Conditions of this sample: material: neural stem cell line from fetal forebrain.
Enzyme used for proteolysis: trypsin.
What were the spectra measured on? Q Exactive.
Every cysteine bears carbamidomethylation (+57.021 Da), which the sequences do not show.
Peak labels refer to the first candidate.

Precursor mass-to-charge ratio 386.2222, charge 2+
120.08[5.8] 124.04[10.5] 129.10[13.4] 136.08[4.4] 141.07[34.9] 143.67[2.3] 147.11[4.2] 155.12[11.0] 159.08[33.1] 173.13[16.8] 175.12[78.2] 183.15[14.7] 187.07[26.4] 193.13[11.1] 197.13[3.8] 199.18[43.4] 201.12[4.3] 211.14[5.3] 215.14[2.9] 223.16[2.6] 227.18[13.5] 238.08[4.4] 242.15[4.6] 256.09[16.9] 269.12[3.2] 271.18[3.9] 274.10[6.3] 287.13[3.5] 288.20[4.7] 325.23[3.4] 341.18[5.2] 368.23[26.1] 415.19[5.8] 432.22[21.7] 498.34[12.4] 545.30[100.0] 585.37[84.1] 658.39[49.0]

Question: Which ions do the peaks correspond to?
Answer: 175.12: y1 +R | 288.20: y2 +I | 498.34: y4 +IP | 585.37: y5 +S | 187.07: b2 +GE | 274.10: b3 +S | 271.18: y2-NH3 | 368.23: y3-NH3 | 256.09: b3-H2O | 159.08: a2 | 173.13: int. SI-CO | 183.15: int. IP-CO | 201.12: int. SI | 211.14: int. IP

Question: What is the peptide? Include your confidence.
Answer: GESIPIR
Chance of being right: 0.98

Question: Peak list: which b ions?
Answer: b2 and b3.

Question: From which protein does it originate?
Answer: Vacuolar protein sorting-associated protein 26A (Vps26a, P40336), residues 243 to 249; it is shared, with other genes numbering 1.

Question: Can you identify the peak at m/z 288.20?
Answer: m/z: 288.20 | Ion: y2 | Description: the last 2 residues (IR), charge 1+